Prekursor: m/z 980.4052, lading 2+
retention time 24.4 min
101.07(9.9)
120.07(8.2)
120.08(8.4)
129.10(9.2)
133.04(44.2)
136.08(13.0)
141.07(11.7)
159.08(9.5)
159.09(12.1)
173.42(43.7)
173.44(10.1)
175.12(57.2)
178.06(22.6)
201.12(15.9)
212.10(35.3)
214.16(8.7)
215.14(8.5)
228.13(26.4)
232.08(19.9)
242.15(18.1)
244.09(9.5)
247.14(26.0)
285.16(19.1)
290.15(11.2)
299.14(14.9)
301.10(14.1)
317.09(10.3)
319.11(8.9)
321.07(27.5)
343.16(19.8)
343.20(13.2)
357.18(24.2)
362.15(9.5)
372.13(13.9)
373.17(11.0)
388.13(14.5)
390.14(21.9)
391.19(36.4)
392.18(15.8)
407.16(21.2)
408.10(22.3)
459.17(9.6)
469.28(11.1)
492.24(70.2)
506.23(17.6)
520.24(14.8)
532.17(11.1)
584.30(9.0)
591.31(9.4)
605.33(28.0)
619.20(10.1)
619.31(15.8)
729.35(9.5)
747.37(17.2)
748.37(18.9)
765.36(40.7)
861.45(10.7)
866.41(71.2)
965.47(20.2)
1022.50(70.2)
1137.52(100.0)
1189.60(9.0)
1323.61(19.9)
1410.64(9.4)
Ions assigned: y1 (175.12); y2 (290.15); y3 (391.19); y4 (492.24); y5 (605.33); y6 (765.36); y7 (866.41); y8 (965.47); y9 (1022.50); y10 (1137.52); y11 (1323.61); y12 (1410.64); b2 (159.08); b4 (390.14); b2-H2O (141.07); b3-H2O (212.10); b4-H2O (372.13); b5-H2O (532.17); b6-H2O (619.20); a4 (362.15); internal VT (201.12); internal LT (215.14); internal AC[Carbamidomethyl] (232.08); internal C[Carbamidomethyl]C[Carbamidomethyl] (321.07); internal N[Deamidated]GVT (373.17); internal C[Carbamidomethyl]C[Carbamidomethyl]S (408.10); imm(C(cam)) (133.04); imm(W) (159.09)
Rank 1: GTAC[Carbamidomethyl]C[Carbamidomethyl]SWN[Deamidated]GVTC[Carbamidomethyl]LTTDR
Match confidence: confident, 99%
Mods: carbamidomethylation on C4, carbamidomethylation on C5, deamidation on N8 and carbamidomethylation on C12
Elemental formula: C77H122N24O30S3
Error: +1.9 ppm
Share of listed intensity explained: 60%
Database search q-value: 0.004

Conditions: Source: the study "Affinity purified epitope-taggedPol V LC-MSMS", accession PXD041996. The sample comes from Arabidopsis thaliana. Experimental condition: strain: T87 cell line; material: cultured cells; genotype: stably expressing 3xFLAG-10xHis-NRPE1 and GFP; extract: anti-FLAG affinity purified Pol V complex; medium: JPL3 medium. The proteins were cleaved with trypsin. Peptides were fragmented with HCD and the spectra were recorded on Q Exactive.